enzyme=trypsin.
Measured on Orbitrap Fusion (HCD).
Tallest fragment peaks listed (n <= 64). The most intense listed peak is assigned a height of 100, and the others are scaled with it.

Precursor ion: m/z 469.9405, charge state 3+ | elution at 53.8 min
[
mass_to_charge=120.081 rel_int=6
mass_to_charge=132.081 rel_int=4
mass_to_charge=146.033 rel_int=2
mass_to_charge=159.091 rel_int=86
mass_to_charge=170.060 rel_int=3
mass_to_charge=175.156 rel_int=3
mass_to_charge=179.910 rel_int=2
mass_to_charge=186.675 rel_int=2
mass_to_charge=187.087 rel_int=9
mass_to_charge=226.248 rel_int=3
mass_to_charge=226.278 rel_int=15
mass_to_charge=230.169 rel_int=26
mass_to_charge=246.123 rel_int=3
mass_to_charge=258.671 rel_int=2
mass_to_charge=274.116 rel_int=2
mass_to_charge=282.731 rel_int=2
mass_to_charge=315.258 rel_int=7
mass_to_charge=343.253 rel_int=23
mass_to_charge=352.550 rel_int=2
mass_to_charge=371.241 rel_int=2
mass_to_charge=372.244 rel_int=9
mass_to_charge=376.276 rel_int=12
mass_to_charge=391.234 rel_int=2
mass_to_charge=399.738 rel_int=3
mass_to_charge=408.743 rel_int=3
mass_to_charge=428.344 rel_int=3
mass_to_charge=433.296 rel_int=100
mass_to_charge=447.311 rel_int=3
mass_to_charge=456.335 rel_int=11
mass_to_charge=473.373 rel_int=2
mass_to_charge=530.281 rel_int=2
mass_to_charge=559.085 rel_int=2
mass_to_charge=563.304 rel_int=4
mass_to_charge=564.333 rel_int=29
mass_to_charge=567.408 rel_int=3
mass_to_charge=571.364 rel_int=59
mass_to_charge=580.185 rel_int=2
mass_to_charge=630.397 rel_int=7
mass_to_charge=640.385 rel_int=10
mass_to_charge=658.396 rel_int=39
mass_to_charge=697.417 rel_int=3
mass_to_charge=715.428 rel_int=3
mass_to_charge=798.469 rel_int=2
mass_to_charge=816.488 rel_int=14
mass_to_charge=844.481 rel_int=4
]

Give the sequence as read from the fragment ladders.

Precursor (3+) at m/z 469.9405: neutral mass 1406.800 Da.

y-ion ladder, read starting at the C-terminus, from H2O plus a proton (19.018):
y1 376.276: +357.258 = K(+229.16)
y2 433.296: +57.020 = G
y3 564.333: +131.037 = M
Interval from the last y ion to the full peptide (MH+): 843.47 = a gap that this step does not resolve

b series, read from the N-terminus, starting from a proton (1.007):
b1 343.253: +342.246 = L/I with the terminal +229.16
b2 456.335: +113.082 = L/I
b3 571.364: +115.029 = D
b4 658.396: +87.032 = S
b5 844.481: +186.085 = W
The whole peptide (MH+ - H2O) lies 545.32 above the last b ion, matching a gap that this step does not resolve

For the matched peptide, (+229.16)-LIDSWMGK(+229.16), the calculated mass is 1406.800 Da. Telling L from I takes more than these masses.

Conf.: 0.99
Peak identities: W immonium = 159.091, tag ion = 230.169, int(SW-CO) = 246.123, int(SW) = 274.116, a1 = 315.258, b1 = 343.253, y1 = 376.276, a2 = 428.344, y2 = 433.296, b2 = 456.335, y3 = 564.333, b3 = 571.364, a4 = 630.397, b4-H2O = 640.385, b4 = 658.396, b5 = 844.481